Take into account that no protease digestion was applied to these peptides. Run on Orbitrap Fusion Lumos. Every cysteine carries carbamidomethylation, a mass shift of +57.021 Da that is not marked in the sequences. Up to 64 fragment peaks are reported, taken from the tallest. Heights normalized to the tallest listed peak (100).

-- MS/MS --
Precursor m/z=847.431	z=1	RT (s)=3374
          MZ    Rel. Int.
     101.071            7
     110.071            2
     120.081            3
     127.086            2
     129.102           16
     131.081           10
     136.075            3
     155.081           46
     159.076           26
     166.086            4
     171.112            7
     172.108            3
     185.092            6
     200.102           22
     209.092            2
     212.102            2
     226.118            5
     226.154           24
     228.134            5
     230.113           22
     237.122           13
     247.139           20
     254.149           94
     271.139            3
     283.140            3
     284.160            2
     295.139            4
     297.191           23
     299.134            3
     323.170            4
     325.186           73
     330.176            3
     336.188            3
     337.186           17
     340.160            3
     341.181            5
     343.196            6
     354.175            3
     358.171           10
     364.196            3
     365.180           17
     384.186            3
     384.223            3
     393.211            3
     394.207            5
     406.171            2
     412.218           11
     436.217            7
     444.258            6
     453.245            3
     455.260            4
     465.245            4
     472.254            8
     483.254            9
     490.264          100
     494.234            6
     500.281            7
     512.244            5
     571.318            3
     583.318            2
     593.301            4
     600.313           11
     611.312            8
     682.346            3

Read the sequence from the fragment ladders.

The precursor is at m/z 847.431, its charge is 1+, and its neutral mass is 846.424 Da.

From a start of water plus a proton (19.018), the y ions read from the C-terminal end:
y1 166.086: +147.068 = F
y2 237.122: +71.036 = A
y3 336.188: +99.066 = V
y4 393.211: +57.023 = G
y5 490.264: +97.053 = P
Remainder from the last y ion to MH+: 357.17 = a stretch that the mass alone does not identify

Beginning at a proton (1.007), read the b ions from the N-terminus:
b2 159.076: +158.069 = a gap that could be A + S, or G + T
b3 230.113: +71.037 = A
b4 358.171: +128.058 = Q
b6 512.244: +154.073 = a gap that could be G + P
b7 611.312: +99.068 = V
b8 682.346: +71.034 = A
Final b -> MH+ less water: 147.07 = F

Result: <158.069>AQPGVAF, incomplete where a mass is shown.

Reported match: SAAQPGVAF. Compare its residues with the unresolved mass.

The gap of 158.069 is SA, calculated 158.069.
Whole peptide: calculated 846.424 Da, measured 846.424.

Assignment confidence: 99%
Identified fragments: immonium Q at 101.071, immonium F at 120.081, a2 at 131.081, b2 at 159.076, y1 at 166.086, internal GVA at 228.134, b3 at 230.113, y2 at 237.122, internal PGV at 254.149, internal AAQ at 271.139, internal QPG at 283.140, internal PGVA at 325.186, a4 at 330.176, y3 at 336.188, b4-18 at 340.160, internal AQPG at 354.175, b4 at 358.171, y4 at 393.211, y5 at 490.264, b6-18 at 494.234, b6 at 512.244, a7 at 583.318, b7-18 at 593.301, b7 at 611.312, b8 at 682.346